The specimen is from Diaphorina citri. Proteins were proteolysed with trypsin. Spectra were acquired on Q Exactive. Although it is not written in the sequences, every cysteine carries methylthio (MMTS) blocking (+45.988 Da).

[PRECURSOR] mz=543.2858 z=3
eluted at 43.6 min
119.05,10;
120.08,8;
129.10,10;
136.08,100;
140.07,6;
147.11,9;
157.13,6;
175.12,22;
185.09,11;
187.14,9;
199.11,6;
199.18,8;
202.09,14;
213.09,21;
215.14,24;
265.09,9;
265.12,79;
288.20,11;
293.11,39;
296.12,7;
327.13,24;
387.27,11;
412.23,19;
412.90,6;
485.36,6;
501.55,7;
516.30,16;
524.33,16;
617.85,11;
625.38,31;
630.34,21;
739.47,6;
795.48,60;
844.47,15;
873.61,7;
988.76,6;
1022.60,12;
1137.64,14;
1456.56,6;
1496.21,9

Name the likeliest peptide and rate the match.
#1 YETPDNLGITHVLR - 0.99

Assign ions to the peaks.
136.08 -> imm. Y; 175.12 -> y1+; 185.09 -> internal PD-CO; 187.14 -> internal IT-CO; 199.11 -> internal TP; 213.09 -> internal PD; 215.14 -> internal IT; 265.12 -> a2+; 288.20 -> y2+; 293.11 -> b2+; 327.13 -> internal PDN; 387.27 -> y3+; 524.33 -> y4+; 617.85 -> y11++; 625.38 -> y5+; 795.48 -> y7+; 1022.60 -> y9+; 1137.64 -> y10+

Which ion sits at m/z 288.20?
That's y2+ at m/z 288.20, in other words the last 2 residues (LR), charge 1+.

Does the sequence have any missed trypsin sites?
Zero missed sites.